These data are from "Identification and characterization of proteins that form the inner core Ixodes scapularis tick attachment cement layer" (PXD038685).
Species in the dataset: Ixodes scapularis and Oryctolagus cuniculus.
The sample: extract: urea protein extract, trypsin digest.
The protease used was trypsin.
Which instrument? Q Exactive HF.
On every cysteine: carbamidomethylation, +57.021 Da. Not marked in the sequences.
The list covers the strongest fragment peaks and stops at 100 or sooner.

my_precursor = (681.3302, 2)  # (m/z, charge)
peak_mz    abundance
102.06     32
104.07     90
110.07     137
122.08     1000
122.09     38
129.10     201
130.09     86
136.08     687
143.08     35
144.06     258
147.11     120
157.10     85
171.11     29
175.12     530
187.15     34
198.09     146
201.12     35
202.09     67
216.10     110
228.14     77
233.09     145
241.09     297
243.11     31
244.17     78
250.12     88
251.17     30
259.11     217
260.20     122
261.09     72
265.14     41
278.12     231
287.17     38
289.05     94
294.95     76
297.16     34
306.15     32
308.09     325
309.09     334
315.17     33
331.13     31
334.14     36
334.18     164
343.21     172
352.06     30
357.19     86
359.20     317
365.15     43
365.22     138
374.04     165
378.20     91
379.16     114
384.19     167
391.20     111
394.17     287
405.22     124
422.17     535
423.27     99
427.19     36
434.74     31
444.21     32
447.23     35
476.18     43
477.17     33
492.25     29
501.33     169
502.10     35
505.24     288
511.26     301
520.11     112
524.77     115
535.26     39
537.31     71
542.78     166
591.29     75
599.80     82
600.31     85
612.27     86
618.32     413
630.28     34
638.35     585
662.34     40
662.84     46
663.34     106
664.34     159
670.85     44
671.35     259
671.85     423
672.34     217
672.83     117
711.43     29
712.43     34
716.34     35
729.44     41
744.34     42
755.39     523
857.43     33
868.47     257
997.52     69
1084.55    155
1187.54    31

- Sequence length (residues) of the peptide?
  Peptide length = 11 residues.

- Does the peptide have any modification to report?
  No, none to report.

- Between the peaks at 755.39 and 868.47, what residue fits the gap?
  The residue mass of leucine or isoleucine (L/I) is 113.08, which matches the gap of 113.08.

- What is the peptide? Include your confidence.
  1. YNSELHLNTDR (prob. 99%)

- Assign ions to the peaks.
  {"immonium E": 102.06, "immonium H": 110.07, "immonium Y": 136.08, "y1": 175.12, "a2": 250.12, "b2-17": 261.09, "b2": 278.12, "internal-NSE": 331.13, "b3": 365.15, "y6^2": 378.20, "y3": 391.20, "y7^2": 434.74, "internal-NSEL": 444.21, "b4-18": 476.18, "b4-17": 477.17, "y4": 505.24, "y9^2": 542.78, "y10-17^2": 591.29, "y10^2": 599.80, "y10^2 iso1": 600.31, "y5": 618.32, "a6": 716.34, "b6": 744.34, "y6": 755.39, "b7": 857.43, "y7": 868.47, "y8": 997.52, "y9": 1084.55, "b10": 1187.54}

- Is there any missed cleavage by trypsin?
  No missed cleavages.